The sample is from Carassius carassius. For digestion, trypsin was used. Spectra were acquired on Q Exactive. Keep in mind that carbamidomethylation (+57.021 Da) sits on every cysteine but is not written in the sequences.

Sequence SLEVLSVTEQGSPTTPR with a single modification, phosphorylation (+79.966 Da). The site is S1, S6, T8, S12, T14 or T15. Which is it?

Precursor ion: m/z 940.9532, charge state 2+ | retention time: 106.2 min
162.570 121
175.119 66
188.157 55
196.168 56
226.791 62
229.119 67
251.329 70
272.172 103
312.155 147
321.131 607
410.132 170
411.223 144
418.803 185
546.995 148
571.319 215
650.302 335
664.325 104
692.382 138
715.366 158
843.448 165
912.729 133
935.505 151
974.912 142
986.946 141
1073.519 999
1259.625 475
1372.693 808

The modification is placed on S1, which gives S(ph)LEVLSVTEQGSPTTPR. The assignment to S1 agrees with b3+ at 410.132, y12+ at 1259.625 and y13+ at 1372.693, while the assignment to S6 does not. Checked against y10+ at 1073.519, y12+ at 1259.625 and y13+ at 1372.693: S1 fits, no fit for T8. The observation of y10+ at 1073.519, y12+ at 1259.625 and y13+ at 1372.693 is consistent with S1 and inconsistent with S12.

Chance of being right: 0.99
Peaks accounted for: y1+ (175.119), y2+ (272.172), y5+ (571.319), y7+ (715.366), y10+ (1073.519), y12+ (1259.625), y13+ (1372.693), b3+ (410.132), b3-H3PO4+ (312.155), b4-H3PO4+ (411.223), int(EV) (229.119)